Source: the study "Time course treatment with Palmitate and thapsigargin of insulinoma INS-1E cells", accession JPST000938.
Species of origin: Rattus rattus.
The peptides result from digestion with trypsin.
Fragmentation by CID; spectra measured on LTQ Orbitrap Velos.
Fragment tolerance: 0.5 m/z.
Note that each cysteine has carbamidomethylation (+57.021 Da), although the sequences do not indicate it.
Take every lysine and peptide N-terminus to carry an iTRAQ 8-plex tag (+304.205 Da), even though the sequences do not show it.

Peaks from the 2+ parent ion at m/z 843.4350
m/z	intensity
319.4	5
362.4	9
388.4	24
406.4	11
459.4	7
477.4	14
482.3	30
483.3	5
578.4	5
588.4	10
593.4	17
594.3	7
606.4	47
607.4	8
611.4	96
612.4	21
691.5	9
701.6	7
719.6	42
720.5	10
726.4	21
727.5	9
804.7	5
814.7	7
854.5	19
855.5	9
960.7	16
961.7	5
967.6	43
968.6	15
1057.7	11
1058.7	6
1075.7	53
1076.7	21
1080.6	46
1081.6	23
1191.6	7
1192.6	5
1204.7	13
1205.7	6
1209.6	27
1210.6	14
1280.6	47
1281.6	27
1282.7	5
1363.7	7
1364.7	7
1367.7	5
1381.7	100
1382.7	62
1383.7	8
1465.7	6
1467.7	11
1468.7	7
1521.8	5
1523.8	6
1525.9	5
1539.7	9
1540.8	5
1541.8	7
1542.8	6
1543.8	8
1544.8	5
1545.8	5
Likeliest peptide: TAELLQDEYSGR
Estimated confidence: near certain, 99%
Modified residues: only the fixed ones
Calculated monoisotopic mass: 1684.8575 Da
Explained intensity: 71%
Backbone bonds with an ion: 9 of 11
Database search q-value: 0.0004
Annotated peaks:
- 319.4: y3
- 406.4: b1
- 459.4: b2-H2O
- 477.4: b2
- 482.3: y4
- 483.3: y4 iso1
- 578.4: a3
- 588.4: b3-H2O
- 593.4: y5-H2O
- 606.4: b3
- 607.4: b3 iso1
- 611.4: y5
- 612.4: y5 iso1
- 691.5: a4
- 701.6: b4-H2O
- 719.6: b4
- 720.5: b4 iso1
- 726.4: y6
- 727.5: y6 iso1
- 804.7: a5
- 814.7: b5-H2O
- 854.5: y7
- 855.5: y7 iso1
- 960.7: b6
- 961.7: b6 iso1
- 967.6: y8
- 968.6: y8 iso1
- 1057.7: b7-H2O
- 1075.7: b7
- 1076.7: b7 iso1
- 1080.6: y9
- 1081.6: y9 iso1
- 1191.6: y10-H2O
- 1204.7: b8
- 1205.7: b8 iso1
- 1209.6: y10
- 1210.6: y10 iso1
- 1280.6: y11
- 1281.6: y11 iso1
- 1367.7: b9